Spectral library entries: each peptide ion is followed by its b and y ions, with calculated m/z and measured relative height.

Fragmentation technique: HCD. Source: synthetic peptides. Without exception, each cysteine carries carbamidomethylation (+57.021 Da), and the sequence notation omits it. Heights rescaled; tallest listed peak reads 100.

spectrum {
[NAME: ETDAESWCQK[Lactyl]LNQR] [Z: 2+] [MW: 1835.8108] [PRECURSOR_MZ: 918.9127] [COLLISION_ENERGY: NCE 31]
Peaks
175.119;100 (y1)
231.098;12 (b2)
303.178;38 (y2)
346.124;17 (b3)
417.162;15 (b4)
417.220;70 (y3)
509.759;1 (y7 2+)
530.305;53 (y4)
546.204;6 (b5)
633.236;3 (b6)
730.421;33 (y5)
858.479;31 (y6)
1291.621;7 (y9)
}

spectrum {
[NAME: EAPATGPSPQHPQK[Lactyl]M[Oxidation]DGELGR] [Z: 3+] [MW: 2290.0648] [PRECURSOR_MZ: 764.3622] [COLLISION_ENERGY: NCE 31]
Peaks
175.119;100 (y1)
201.087;16 (b2)
232.140;2 (y2)
298.140;16 (b3)
345.224;14 (y3)
369.177;5 (b4)
497.237;9 (y8 2+)
527.246;8 (b6)
531.289;8 (y5)
609.793;27 (y10 2+)
646.315;4 (y6)
742.352;24 (y12 2+)
790.878;35 (y13 2+)
793.351;10 (y7)
834.394;11 (y14 2+)
882.920;52 (y15 2+)
911.431;70 (y16 2+)
961.955;71 (y17 2+)
993.467;6 (y8)
997.473;25 (y18 2+)
1046.000;42 (y19 2+)
1121.526;4 (y9)
1218.578;34 (y10)
}

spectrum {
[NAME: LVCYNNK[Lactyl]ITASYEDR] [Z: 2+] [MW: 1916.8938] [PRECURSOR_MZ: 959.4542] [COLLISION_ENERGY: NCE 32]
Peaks
175.119;77 (y1)
213.160;20 (b2)
290.146;14 (y2)
373.190;5 (b3)
419.188;11 (y3)
577.788;7 (y9 2+)
582.252;21 (y4)
589.797;3 (b9 2+)
669.284;21 (y5)
740.321;32 (y6)
773.363;9 (y12 2+)
814.885;11 (b13 2+)
841.369;56 (y7)
954.453;100 (y8)
1077.540;2 (b8)
1154.569;12 (y9)
1268.612;12 (y10)
1382.655;26 (y11)
1545.718;6 (y12)
}

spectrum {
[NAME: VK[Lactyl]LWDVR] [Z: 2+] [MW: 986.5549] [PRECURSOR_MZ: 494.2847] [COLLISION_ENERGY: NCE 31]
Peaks
175.119;54 (y1)
274.187;91 (y2)
288.150;6 (y4 2+)
300.192;51 (b2)
389.214;5 (y3)
407.229;2 (b6 2+)
413.276;11 (b3)
444.751;6 (y6 2+)
575.294;27 (y4)
688.378;100 (y5)
714.382;7 (b5)
888.494;27 (y6)
}

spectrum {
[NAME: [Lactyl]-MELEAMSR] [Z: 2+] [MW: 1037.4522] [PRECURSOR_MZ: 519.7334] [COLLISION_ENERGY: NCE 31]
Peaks
175.119;44 (y1)
204.069;88 (b1)
333.111;82 (b2)
353.681;4 (y6 2+)
393.191;33 (y3)
418.203;3 (y7 2+)
446.196;22 (b3)
464.229;76 (y4)
593.271;100 (y5)
646.275;4 (b5)
706.355;60 (y6)
835.398;45 (y7)
864.348;1 (b7)
}

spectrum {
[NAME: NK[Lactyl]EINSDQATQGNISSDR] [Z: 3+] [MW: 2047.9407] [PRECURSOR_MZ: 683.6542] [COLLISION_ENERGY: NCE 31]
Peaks
175.119;100 (y1)
315.166;18 (b2)
377.178;8 (y3)
379.688;2 (b6 2+)
437.201;4 (b7 2+)
438.712;2 (y8 2+)
444.209;11 (b3)
464.210;19 (y4)
536.749;4 (b9 2+)
557.293;7 (b4)
577.294;2 (y5)
587.273;3 (b10 2+)
646.297;4 (y12 2+)
671.336;4 (b5)
748.358;16 (y7)
758.368;4 (b6)
803.377;1 (y15 2+)
873.395;5 (b7)
876.417;15 (y8)
977.465;4 (y9)
1048.502;4 (y10)
1072.491;1 (b9)
1173.538;1 (b10)
}

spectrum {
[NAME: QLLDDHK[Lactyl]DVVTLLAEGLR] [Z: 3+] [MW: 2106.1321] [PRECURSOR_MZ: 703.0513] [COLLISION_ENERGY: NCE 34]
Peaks
175.119;100 (y1)
242.150;13 (b2)
288.203;34 (y2)
345.224;26 (y3)
355.234;9 (b3)
474.267;19 (y4)
519.249;9 (b8 2+)
545.304;67 (y5)
771.472;38 (y7)
872.520;71 (y8)
971.588;26 (y9)
1185.684;10 (y11)
}

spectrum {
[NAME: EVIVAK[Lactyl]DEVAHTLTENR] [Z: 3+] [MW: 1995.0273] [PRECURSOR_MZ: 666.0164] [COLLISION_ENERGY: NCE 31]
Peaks
145.085;3 (y2 2+)
175.119;35 (y1)
229.118;100 (b2)
289.162;24 (y2)
342.202;24 (b3)
414.229;2 (b7 2+)
418.204;14 (y3)
435.725;15 (y7 2+)
512.308;1 (b5)
519.252;15 (y4)
585.299;14 (y10 2+)
632.333;25 (b11 2+)
632.336;25 (y5)
642.813;39 (y11 2+)
733.384;27 (y6)
739.398;1 (b13 2+)
742.871;25 (y12 2+)
778.389;88 (y13 2+)
827.923;69 (y14 2+)
854.444;6 (b15 2+)
870.443;24 (y7)
884.465;24 (y15 2+)
911.465;3 (b16 2+)
941.480;37 (y8)
956.494;4 (b8)
1040.548;5 (y9)
1126.599;10 (b10)
1169.591;10 (y10)
1284.618;7 (y11)
1484.734;4 (y12)
1578.837;1 (b14)
}

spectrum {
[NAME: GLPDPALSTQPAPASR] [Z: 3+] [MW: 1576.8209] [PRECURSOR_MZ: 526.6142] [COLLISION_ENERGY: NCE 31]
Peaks
171.113;14 (b2)
175.119;9 (y1)
215.624;6 (y4 2+)
262.151;2 (y2)
268.166;1 (b3)
299.669;11 (y6 2+)
333.188;4 (y3)
363.698;1 (y7 2+)
383.193;2 (b4)
430.241;54 (y4)
457.738;1 (y9 2+)
501.278;5 (y5)
551.282;5 (b6)
598.325;100 (y12 2+)
598.331;100 (y6)
655.839;1 (y13 2+)
664.366;8 (b7)
704.365;2 (y14 2+)
726.389;4 (y7)
751.398;2 (b8)
827.437;3 (y8)
852.446;1 (b9)
914.469;6 (y9)
980.505;2 (b10)
1027.553;2 (y10)
1098.590;1 (y11)
1148.595;1 (b12)
1195.643;1 (y12)
1310.670;1 (y13)
}

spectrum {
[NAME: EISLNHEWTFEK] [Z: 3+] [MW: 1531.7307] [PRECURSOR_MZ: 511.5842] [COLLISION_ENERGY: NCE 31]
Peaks
147.113;57 (y1)
212.116;2 (y3 2+)
243.134;15 (b2)
276.155;16 (y2)
420.200;1 (y6 2+)
423.224;21 (y3)
443.250;3 (b4)
488.730;33 (y7 2+)
524.271;25 (y4)
545.751;53 (y8 2+)
557.293;1 (b5)
602.293;10 (y9 2+)
645.809;100 (y10 2+)
694.352;2 (b6)
702.351;7 (y11 2+)
710.351;26 (y5)
839.393;25 (y6)
976.452;11 (y7)
1090.495;11 (y8)
}

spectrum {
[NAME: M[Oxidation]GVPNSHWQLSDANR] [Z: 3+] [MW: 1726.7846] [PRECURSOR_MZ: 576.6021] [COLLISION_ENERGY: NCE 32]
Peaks
175.119;44 (y1)
205.064;46 (b2)
304.133;66 (b3)
360.199;24 (y3)
370.163;2 (b7 2+)
401.185;2 (b4)
475.226;43 (y4)
527.232;4 (b9 2+)
562.258;11 (y5)
563.773;6 (y9 2+)
607.289;21 (y10 2+)
664.311;17 (y11 2+)
675.342;17 (y6)
712.837;100 (y12 2+)
720.322;2 (b13 2+)
790.882;14 (y14 2+)
803.401;21 (y7)
925.398;5 (b8)
989.480;29 (y8)
1126.539;4 (y9)
1213.571;3 (y10)
}

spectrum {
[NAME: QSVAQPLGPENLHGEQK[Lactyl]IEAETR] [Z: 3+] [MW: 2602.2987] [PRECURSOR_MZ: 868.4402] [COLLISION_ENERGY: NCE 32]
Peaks
175.119;14 (y1)
216.098;15 (b2)
276.167;20 (y2)
315.166;12 (b3)
386.203;12 (b4)
405.209;9 (y3)
476.246;16 (y4)
514.262;7 (b5)
605.289;6 (y5)
685.339;3 (y11 2+)
718.373;7 (y6)
724.399;1 (b7)
741.881;5 (y12 2+)
779.386;3 (b15 2+)
781.420;4 (b8)
798.902;3 (y13 2+)
863.424;7 (y14 2+)
878.473;1 (b9)
911.950;7 (y15 2+)
918.489;12 (y7)
940.461;50 (y16 2+)
943.474;1 (b17 2+)
997.003;5 (y17 2+)
1045.529;100 (y18 2+)
1046.548;40 (y8)
1145.077;8 (y20 2+)
1175.590;4 (y9)
1194.611;1 (y21 2+)
1232.612;22 (y10)
1369.671;16 (y11)
1482.755;1 (y12)
1725.840;2 (y14)
}